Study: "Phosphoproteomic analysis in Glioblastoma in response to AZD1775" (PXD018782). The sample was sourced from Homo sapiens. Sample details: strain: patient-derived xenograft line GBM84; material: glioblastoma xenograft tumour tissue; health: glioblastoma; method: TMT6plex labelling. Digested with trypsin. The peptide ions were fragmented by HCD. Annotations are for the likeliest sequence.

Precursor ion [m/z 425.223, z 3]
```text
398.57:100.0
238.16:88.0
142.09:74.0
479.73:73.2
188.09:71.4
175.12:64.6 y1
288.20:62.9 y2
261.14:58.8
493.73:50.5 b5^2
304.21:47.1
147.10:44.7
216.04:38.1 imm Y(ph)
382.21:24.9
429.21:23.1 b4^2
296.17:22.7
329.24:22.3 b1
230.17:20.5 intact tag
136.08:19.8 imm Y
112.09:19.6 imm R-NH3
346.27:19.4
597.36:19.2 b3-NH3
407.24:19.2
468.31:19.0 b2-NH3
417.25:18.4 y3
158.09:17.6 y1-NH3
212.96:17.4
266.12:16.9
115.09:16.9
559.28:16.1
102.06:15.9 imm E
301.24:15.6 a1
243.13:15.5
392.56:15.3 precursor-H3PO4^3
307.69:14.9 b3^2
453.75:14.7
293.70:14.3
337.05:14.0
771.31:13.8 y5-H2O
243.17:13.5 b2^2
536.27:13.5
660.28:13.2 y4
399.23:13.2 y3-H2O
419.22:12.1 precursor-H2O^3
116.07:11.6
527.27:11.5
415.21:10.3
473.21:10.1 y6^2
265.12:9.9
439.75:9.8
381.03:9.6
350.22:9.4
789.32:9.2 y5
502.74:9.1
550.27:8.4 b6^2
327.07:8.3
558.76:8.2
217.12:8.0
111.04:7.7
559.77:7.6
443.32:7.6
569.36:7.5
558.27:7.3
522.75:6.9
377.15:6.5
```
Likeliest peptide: [TMT6plex]-VREY[Phospho]ELR
Certainty: 99%
Chemical formula: C50[13C]4H90N14[15N]O18P; Theoretical neutral mass: 1272.6430 Da; Matched intensity: 37%; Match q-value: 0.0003; Protein: Large ribosomal subunit protein uL5 (RPL11, P62913); Observed mass: 1272.647 Da